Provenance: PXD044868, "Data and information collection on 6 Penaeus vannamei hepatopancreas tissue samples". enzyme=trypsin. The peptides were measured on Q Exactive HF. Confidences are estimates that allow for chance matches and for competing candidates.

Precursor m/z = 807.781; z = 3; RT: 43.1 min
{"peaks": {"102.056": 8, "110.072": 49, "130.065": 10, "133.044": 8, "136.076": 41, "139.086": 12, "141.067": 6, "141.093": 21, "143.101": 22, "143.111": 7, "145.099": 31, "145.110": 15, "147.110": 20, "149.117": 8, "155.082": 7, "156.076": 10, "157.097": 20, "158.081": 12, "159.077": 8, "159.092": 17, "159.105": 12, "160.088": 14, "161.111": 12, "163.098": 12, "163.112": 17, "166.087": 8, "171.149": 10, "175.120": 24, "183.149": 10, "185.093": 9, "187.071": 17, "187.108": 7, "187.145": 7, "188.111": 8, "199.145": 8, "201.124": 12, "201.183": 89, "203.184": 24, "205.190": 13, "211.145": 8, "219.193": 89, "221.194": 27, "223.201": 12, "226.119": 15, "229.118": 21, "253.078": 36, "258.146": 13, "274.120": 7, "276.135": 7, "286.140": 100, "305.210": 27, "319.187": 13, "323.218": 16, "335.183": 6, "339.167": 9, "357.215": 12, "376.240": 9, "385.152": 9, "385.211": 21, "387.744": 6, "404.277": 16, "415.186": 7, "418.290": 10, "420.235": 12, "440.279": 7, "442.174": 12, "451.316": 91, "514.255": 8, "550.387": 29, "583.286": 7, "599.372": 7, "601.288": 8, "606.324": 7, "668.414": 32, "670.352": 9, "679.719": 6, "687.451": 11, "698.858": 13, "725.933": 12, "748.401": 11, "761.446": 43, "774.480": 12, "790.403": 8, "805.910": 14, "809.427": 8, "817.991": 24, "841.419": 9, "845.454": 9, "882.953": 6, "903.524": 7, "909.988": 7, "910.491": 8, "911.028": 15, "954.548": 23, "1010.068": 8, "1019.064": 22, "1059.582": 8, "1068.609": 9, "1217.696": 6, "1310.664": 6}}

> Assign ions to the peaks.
[(451.316, "y(1) +K(itraq8)"), (550.387, "y(2) +V"), (687.451, "y(3) +H"), (774.480, "y(4) +S"), (387.744, "y(4)^2+"), (903.524, "y(5) +E"), (668.414, "y(6)^2+ +K(itraq8)"), (725.933, "y(7)^2+ +D"), (761.446, "y(8)^2+ +A"), (817.991, "y(9)^2+ +I"), (911.028, "y(10)^2+ +W"), (954.548, "y(11)^2+ +S"), (1019.064, "y(12)^2+ +E"), (1068.609, "y(13)^2+ +V"), (187.071, "b(2) +AD"), (286.140, "b(3) +V"), (385.211, "b(4) +V"), (514.255, "b(5) +E"), (601.288, "b(6) +S"), (1010.068, "y(12)-H2O^2+"), (1059.582, "y(13)-H2O^2+"), (159.077, "a(2)"), (258.146, "a(3)"), (357.215, "a(4)"), (102.056, "E immonium"), (110.072, "H immonium"), (159.092, "W immonium")]

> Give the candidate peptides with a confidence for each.
#1 ADVVESWIADK(itraq8)ESHVK(itraq8) - firm, 99%

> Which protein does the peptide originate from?
Spectrin alpha chain (C7M84_018870, A0A3R7LUE4), residues 1933 to 1948.

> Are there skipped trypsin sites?
1 in total, after K11.

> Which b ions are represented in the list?
b2, b3, b4, b5 and b6.